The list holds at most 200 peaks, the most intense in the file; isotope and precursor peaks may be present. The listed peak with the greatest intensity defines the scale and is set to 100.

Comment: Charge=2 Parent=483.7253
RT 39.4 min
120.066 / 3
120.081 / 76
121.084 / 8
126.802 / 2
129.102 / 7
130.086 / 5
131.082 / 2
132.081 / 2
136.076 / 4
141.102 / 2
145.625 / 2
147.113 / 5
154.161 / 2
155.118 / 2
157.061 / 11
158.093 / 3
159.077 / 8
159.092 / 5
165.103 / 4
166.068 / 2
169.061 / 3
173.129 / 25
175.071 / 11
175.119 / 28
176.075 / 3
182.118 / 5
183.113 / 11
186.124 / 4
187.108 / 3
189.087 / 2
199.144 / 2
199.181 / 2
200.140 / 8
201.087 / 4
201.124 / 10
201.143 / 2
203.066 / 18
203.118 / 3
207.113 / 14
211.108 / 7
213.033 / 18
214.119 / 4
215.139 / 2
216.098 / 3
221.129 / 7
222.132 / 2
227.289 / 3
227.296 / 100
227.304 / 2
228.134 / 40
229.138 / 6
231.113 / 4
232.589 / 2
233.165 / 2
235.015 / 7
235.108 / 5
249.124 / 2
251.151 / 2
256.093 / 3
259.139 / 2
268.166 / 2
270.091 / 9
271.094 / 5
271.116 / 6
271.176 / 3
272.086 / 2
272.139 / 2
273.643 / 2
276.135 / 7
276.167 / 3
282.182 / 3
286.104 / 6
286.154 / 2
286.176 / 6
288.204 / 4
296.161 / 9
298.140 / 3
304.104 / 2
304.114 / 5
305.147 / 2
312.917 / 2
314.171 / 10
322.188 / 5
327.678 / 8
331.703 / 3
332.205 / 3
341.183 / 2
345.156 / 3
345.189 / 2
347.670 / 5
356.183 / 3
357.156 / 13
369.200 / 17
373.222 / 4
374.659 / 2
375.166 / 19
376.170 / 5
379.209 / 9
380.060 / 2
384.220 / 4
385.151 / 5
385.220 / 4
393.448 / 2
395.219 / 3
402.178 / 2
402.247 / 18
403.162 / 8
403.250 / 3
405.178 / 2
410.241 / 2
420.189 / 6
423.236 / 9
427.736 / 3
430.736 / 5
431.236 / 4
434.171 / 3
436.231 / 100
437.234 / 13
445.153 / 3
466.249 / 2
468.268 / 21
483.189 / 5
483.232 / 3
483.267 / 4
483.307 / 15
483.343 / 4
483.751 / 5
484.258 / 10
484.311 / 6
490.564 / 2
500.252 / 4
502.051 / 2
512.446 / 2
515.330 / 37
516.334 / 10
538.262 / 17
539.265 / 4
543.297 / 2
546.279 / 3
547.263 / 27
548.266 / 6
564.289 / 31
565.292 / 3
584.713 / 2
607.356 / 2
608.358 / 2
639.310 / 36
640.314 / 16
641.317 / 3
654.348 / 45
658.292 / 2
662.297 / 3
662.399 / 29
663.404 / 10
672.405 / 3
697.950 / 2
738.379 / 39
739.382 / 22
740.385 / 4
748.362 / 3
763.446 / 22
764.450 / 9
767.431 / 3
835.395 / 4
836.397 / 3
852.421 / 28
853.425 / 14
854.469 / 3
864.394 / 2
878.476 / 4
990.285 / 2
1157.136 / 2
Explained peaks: 175.119 [y1+ +R] | 322.188 [y2+ +F] | 379.209 [y3+ +G] | 436.231 [y4+ +G] | 564.289 [y5+ +Q] | 356.183 [y6++ +F] | 169.061 [b2+ +[Gln->pyro-Glu]-QG] | 256.093 [b3+ +S] | 403.162 [b4+ +F] | 158.093 [y1-NH3+] | 547.263 [y5-NH3+] | 347.670 [y6-NH3++] | 385.151 [b4-H2O+] | 375.166 [a4+] | 420.189 [GSFQ internal] | 120.081 [imm F] | 121.084 [imm F iso1] | 376.170 [a4+ iso1] | 437.234 [y4+ iso1] | 548.266 [y5-NH3+ iso1] | 565.292 [y5+ iso1]
Call: [Gln->pyro-Glu]-QGSFQGGFR (very strong, 99%)
Monoisotopic mass: 965.4355 Da
Precursor mass error: +0.5 ppm
Matched intensity: 25%
Cleavages seen: 7 of 8
Measured neutral mass: 965.436 Da
Order not fixed by the main ion series: Q1-G2
Further peaks fit a co-eluting peptide: SDTFINLR, charge 2, m/z 483.26; its peaks: 203.066 [b2+] | 288.204 [y2+] | 304.114 [b3+] | 402.247 [y3+] | 515.330 [y4+] | 662.399 [y5+] | 763.446 [y6+] | 878.476 [y7+]

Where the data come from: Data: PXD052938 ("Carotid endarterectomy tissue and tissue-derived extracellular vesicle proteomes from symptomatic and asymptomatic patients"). Sample origin: Homo sapiens. Digested with trypsin. Instrument: Orbitrap Exploris 480 (fragmentation by HCD).